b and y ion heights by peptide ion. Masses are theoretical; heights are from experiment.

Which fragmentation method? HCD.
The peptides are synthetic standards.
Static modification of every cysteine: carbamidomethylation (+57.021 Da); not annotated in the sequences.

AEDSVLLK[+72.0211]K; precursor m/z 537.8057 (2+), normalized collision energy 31
147.113: 100 [y1]
201.087: 40 [b2]
316.114: 18 [b3]
347.229: 46 [y2]
403.146: 8 [b4]
460.313: 32 [y3]
573.397: 43 [y4]
672.465: 21 [y5]
759.497: 24 [y6]
874.524: 56 [y7]
1003.567: 7 [y8]

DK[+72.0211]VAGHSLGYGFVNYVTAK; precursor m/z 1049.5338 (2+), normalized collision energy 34
147.113: 86 [y1]
218.150: 22 [y2]
316.150: 90 [b2]
319.198: 100 [y3]
415.219: 34 [b3]
486.256: 31 [b4]
680.336: 31 [b6]
767.368: 49 [b7]
1157.559: 48 [b11]
1218.615: 55 [y11]
1304.627: 45 [b12]
1403.695: 43 [b13]
1418.731: 38 [y13]
1517.738: 64 [b14]

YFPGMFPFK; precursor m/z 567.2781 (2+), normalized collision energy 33
147.113: 22 [y1]
294.181: 14 [y2]
311.139: 11 [b2]
391.234: 80 [y3]
412.212: 80 [y7^2]
538.302: 19 [y4]
669.343: 8 [y5]
726.364: 42 [y6]
823.417: 100 [y7]

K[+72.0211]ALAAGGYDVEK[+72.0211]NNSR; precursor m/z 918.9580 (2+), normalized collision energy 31
175.119: 6 [y1]
272.160: 12 [b2]
385.245: 20 [b3]
456.282: 11 [b4]
490.237: 3 [y4]
584.340: 1 [b6]
655.802: 2 [y11^2]
691.321: 4 [y12^2]
804.425: 1 [b8]
819.396: 5 [y6]
919.452: 100 [b9]
1018.520: 3 [b10]
1033.491: 8 [y8]
1196.554: 3 [y9]
1253.576: 11 [y10]
1310.597: 12 [y11]
1381.634: 10 [y12]
1452.671: 10 [y13]
1461.722: 1 [b13]
1565.755: 9 [y14]

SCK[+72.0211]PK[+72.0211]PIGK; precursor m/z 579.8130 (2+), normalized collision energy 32
147.113: 31 [y1]
204.134: 36 [y2]
248.070: 1 [b2]
317.218: 3 [y3]
414.271: 85 [y4]
456.282: 15 [y7^2]
614.387: 4 [y5]
711.440: 100 [y6]
745.355: 8 [b5]
911.556: 21 [y7]
1012.513: 1 [b8]

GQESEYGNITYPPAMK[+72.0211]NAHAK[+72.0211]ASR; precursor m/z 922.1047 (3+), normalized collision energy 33
175.119: 28 [y1]
186.087: 18 [b2]
315.130: 8 [b3]
333.188: 4 [y3]
533.304: 3 [y4]
604.341: 6 [y5]
664.841: 3 [y11^2]
713.367: 12 [y12^2]
741.400: 5 [y6]
761.893: 100 [y13^2]
812.437: 5 [y7]
843.425: 11 [y14^2]
893.949: 5 [y15^2]
926.480: 8 [y8]
978.416: 3 [b9]
1126.596: 5 [y9]
1257.637: 7 [y10]
1425.727: 16 [y12]
1522.779: 33 [y13]

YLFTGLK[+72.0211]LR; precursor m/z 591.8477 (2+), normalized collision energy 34
175.119: 18 [y1]
277.155: 28 [b2]
288.203: 5 [y2]
488.319: 8 [y3]
601.403: 6 [y4]
658.425: 43 [y5]
759.472: 56 [y6]
906.541: 100 [y7]
1019.625: 12 [y8]

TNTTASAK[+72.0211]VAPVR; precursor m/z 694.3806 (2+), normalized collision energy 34
175.119: 30 [y1]
216.098: 55 [b2]
317.146: 15 [b3]
371.235: 41 [y6^2]
371.240: 41 [y3]
442.277: 35 [y4]
541.346: 37 [y5]
741.462: 38 [y6]
812.499: 39 [y7]
899.531: 100 [y8]
970.568: 78 [y9]
1071.616: 59 [y10]
1172.663: 44 [y11]

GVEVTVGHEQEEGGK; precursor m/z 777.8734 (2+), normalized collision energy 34
147.113: 12 [y1]
157.097: 67 [b2]
204.134: 12 [y2]
261.156: 32 [y3]
286.140: 74 [b3]
385.208: 12 [b4]
390.198: 12 [y4]
457.204: 7 [y8^2]
485.715: 7 [y9^2]
486.256: 14 [b5]
519.241: 10 [y5]
535.249: 8 [y10^2]
585.773: 13 [y11^2]
635.307: 12 [y12^2]
647.299: 17 [y6]
699.828: 12 [y13^2]
749.363: 5 [y14^2]
776.342: 24 [y7]
779.405: 4 [b8]
908.447: 4 [b9]
913.401: 28 [y8]
970.422: 100 [y9]
1036.506: 5 [b10]
1069.491: 46 [y10]
1165.548: 4 [b11]
1170.539: 65 [y11]
1269.607: 15 [y12]
1398.650: 9 [y13]
1408.634: 3 [b14]